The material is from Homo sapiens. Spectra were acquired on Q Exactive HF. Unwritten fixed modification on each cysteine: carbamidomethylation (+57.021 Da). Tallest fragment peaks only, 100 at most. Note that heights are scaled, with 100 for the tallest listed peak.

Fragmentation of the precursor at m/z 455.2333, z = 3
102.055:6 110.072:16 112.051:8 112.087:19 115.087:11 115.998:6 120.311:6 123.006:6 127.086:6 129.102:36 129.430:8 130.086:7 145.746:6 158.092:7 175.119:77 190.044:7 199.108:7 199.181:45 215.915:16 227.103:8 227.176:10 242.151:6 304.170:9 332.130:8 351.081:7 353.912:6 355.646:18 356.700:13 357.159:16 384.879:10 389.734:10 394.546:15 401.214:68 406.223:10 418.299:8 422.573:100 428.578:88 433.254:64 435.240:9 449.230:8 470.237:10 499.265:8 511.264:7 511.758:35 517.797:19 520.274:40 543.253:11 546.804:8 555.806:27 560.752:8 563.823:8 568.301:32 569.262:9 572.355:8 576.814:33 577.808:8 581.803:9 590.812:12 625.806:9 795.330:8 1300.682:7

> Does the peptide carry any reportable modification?
Yes, it has phosphorylation on S7.

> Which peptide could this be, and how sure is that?
LLEQRRS(+79.97)PER, 0.99

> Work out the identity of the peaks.
102.055: imm E
112.087: imm R-NH3
158.092: y1-NH3
175.119: y1
199.108: int. PE-CO
199.181: a2
227.103: int. PE
227.176: b2
389.734: b6-H2O^2
401.214: y3
422.573: parent-H3PO4^3
433.254: b7-H3PO4^2
449.230: parent-H2O^3
470.237: y4-H3PO4
520.274: y8-H3PO4^2
560.752: y8-NH3^2
569.262: y8^2
576.814: y9-H3PO4^2
625.806: y9^2

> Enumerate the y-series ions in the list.
y1, y3, y8 and y9.

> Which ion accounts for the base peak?
Identity of m/z 422.573: parent-H3PO4^3 - the whole peptide after loss of phosphoric acid.

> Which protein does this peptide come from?
Membrane-associated guanylate kinase, WW and PDZ domain-containing protein 1 (MAGI1, Q96QZ7), residues 1406 to 1415.